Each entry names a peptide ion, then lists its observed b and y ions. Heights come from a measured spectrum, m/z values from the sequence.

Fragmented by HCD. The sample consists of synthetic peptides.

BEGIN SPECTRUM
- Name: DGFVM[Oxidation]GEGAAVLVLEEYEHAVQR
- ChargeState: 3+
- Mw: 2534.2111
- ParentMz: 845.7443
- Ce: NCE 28
Product m/z	norm. int.	assignment
175.119	13	y1
303.178	5	y2
320.124	100	b3
419.193	23	b4
473.283	13	y4
566.228	10	b5
580.770	3	y9++
610.342	16	y5
637.312	3	y10++
739.385	23	y6
743.388	15	y12++
828.441	18	y14++
863.960	5	y15++
892.471	44	y16++
902.448	15	y7
956.992	15	y17++
985.503	85	y18++
1031.490	21	y8
1059.020	74	y19++
1108.554	10	y20++
1160.533	25	y9
1273.617	41	y10
1372.686	18	y11
1485.770	23	y12
END SPECTRUM

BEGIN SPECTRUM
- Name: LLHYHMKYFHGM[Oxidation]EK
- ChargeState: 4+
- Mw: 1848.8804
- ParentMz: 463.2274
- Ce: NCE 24
Product m/z	norm. int.	assignment
147.113	3	y1
227.175	8	b2
309.139	3	y5++
332.682	4	b5++
364.234	4	b3
396.184	4	y9+++
441.871	1	y10+++
457.566	7	b10+++
464.205	3	y7++
480.212	8	y4
496.225	13	y11+++
528.253	5	y8++
541.911	100	y12+++
568.599	3	b13+++
579.606	40	y13+++
593.773	5	y9++
617.271	4	y5
662.302	8	y10++
664.357	2	b5
743.834	11	y11++
764.340	2	y6
927.403	1	y7
END SPECTRUM

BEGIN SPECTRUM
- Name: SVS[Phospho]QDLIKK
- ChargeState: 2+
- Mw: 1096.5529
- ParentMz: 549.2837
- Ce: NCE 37
Product m/z	norm. int.	assignment
147.113	99	y1
187.108	35	b2
275.208	100	y2
388.292	25	y3
501.376	32	y4
616.403	33	y5
744.461	17	y6
911.460	19	y7
END SPECTRUM

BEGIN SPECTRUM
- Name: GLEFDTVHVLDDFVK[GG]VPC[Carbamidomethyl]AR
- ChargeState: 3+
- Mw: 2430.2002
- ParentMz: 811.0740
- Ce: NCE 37
Product m/z	norm. int.	assignment
171.113	23	b2
175.119	18	y1
300.155	6	b3
406.187	5	y3
503.239	100	y4
602.308	41	y5
603.308	11	y9++
835.428	4	y13++
844.446	45	y6
899.426	7	b8
943.514	13	y7
998.494	9	b9
1090.583	7	y8
1205.609	8	y9
1320.636	11	y10
1341.632	9	b12
1433.721	15	y11
1488.701	5	b13
1532.789	6	y12
END SPECTRUM

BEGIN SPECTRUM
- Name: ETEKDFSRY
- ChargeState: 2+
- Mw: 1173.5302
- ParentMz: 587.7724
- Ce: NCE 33
Product m/z	norm. int.	assignment
182.081	8	y1
231.098	10	b2
338.182	4	y2
360.140	1	b3
408.206	22	y6++
425.214	17	y3
472.727	8	y7++
488.235	15	b4
497.235	40	b8++
523.251	22	y8++
572.283	59	y4
603.262	3	b5
687.310	100	y5
815.405	41	y6
944.447	25	y7
1045.495	2	y8
END SPECTRUM

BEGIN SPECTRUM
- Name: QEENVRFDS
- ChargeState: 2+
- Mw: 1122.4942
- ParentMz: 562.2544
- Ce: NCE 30
Product m/z	norm. int.	assignment
106.050	37	y1
221.077	37	y2
258.108	21	b2
368.145	6	y3
387.151	6	b3
509.733	23	b8++
524.246	100	y4
623.315	50	y5
737.358	63	y6
866.400	90	y7
995.443	26	y8
END SPECTRUM

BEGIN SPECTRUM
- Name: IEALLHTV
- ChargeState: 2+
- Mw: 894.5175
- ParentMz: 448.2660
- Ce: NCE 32
Product m/z	norm. int.	assignment
110.071	81	immonium H
118.086	28	y1
219.134	17	y2
243.134	88	b2
314.171	35	b3
356.193	100	y3
469.277	21	y4
582.361	18	y5
653.398	71	y6
782.441	43	y7
END SPECTRUM

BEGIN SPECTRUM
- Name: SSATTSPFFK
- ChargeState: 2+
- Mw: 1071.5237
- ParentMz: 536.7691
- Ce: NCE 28
Product m/z	norm. int.	assignment
147.113	14	y1
175.071	47	b2
246.108	11	b3
294.181	14	y2
347.156	12	b4
363.695	1	y6++
414.219	6	y7++
448.204	1	b5
449.737	2	y8++
538.302	48	y4
625.334	46	y5
726.382	87	y6
827.430	100	y7
898.467	76	y8
985.499	4	y9
END SPECTRUM

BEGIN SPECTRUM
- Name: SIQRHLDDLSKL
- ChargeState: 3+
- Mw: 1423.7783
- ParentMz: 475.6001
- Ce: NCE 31
Product m/z	norm. int.	assignment
132.102	21	y1
201.123	11	b2
260.197	12	y2
311.675	11	b5++
329.182	1	b3
347.229	9	y3
368.217	6	b6++
425.730	22	b7++
460.313	4	y4
483.244	100	b8++
485.283	10	b4
539.786	25	b9++
548.809	3	y9++
575.340	6	y5
583.302	21	b10++
612.838	22	y10++
622.342	28	b5
647.349	7	b11++
669.380	1	y11++
690.367	13	y6
735.426	5	b6
803.451	3	y7
850.453	8	b7
940.510	1	y8
965.480	29	b8
1078.564	7	b9
1165.596	6	b10
END SPECTRUM

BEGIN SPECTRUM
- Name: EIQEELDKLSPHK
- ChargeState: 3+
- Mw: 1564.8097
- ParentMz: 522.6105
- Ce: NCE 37
Product m/z	norm. int.	assignment
147.113	56	y1
243.134	25	b2
284.172	63	y2
355.221	14	y6++
371.193	4	b3
381.224	100	y3
412.735	22	y7++
468.257	62	y4
469.277	38	y8++
500.235	6	b4
533.798	24	y9++
581.341	59	y5
598.320	34	y10++
662.349	19	y11++
709.436	42	y6
718.891	4	y12++
824.462	51	y7
937.547	22	y8
1066.589	20	y9
1195.632	6	y10
END SPECTRUM